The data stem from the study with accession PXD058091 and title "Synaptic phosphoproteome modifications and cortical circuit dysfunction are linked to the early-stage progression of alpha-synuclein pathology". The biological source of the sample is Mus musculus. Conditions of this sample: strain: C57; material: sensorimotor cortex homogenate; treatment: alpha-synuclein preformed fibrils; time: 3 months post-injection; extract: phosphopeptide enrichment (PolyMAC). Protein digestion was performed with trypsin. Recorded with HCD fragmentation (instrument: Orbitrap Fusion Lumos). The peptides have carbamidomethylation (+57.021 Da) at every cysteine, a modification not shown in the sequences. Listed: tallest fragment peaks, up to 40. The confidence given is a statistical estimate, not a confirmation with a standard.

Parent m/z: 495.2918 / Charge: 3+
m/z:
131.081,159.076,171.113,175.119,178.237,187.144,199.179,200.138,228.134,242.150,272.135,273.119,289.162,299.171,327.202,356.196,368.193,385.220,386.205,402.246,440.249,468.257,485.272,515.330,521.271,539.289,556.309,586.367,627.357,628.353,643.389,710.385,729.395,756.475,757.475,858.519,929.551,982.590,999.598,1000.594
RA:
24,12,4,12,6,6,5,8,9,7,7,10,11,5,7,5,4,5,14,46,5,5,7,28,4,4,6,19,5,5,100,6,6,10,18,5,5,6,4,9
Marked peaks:
643.389 → y(6)
402.246 → y(3)
515.330 → y(4)
131.081 → a(2)
586.367 → y(5)
386.205 → b(4)
159.076 → b(2)
175.119 → y(1)
289.162 → y(2)
756.475 → y(7)
273.119 → b(3)
228.134 → NL internal
200.138 → NL-CO internal
485.272 → b(5)
242.150 → VAA internal
272.135 → y(2)-NH3
327.202 → NLV internal
556.309 → b(6)
710.385 → b(8)-H2O
385.220 → y(3)-NH3
299.171 → ANL internal
368.193 → b(4)-H2O
171.113 → VA internal
999.598 → y(10)
Suggested sequence: SANLVAATLGAILNR
Reliability: secure
Modified residues: none
Chemical formula: C64H114N20O20
Share of listed intensity explained: 79%
Precursor neutral mass: 1482.854 Da
Order not shown by the fragments: S1-A2, A7-T8